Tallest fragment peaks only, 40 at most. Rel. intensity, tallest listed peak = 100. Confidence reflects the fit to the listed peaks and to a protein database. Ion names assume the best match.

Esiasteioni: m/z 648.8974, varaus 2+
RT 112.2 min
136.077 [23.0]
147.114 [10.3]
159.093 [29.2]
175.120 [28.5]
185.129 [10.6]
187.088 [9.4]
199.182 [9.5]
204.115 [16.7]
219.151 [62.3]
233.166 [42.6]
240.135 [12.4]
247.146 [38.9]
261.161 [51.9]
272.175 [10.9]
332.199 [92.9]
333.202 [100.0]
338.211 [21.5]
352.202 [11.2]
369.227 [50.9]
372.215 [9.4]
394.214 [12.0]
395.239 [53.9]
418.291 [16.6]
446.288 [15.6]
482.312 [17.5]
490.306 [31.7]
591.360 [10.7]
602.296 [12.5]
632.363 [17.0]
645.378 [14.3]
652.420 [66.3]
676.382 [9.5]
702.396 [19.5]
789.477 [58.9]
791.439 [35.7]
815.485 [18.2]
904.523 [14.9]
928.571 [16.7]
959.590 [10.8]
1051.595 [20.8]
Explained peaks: 175.12: y1 +R | 272.18: y2 +P | 369.23: y3 +P | 482.31: y4 +L | 652.42: y6 +GL | 789.48: y7 +H | 395.24: y7++ | 959.59: y9 +GI | 338.21: b3 +[Gln->pyro-Glu]-QLL | 645.38: b6 +GIH | 702.40: b7 +G | 815.49: b8 +L | 928.57: b9 +L | 352.20: y3-NH3 | 490.31: b5-H2O
Ranked matches:
1. [Gln->pyro-Glu]-QLLGIHGLLPPR - almost certain
Modifications: cyclisation to pyroglutamate on the N-terminus
Elemental formula: C61H101N17O14
Precursor mass error: +6.8 ppm
Share of listed intensity explained: 39%
Bonds covered: 8 of 11
Source protein: Malic enzyme (100101182, A0A8R2GBT1)
Organism: Bombyx mori
Measured neutral mass: 1295.780 Da
Order not fixed by the main ion series: Q1-L3, G4-I5

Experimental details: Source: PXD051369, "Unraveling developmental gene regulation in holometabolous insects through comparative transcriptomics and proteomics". Source species: Bombyx mori. Recorded for this sample: material: whole animal; time: egg, freshly laid (white); stage: egg. The digestion used trypsin. Setup: Orbitrap Exploris 480, HCD.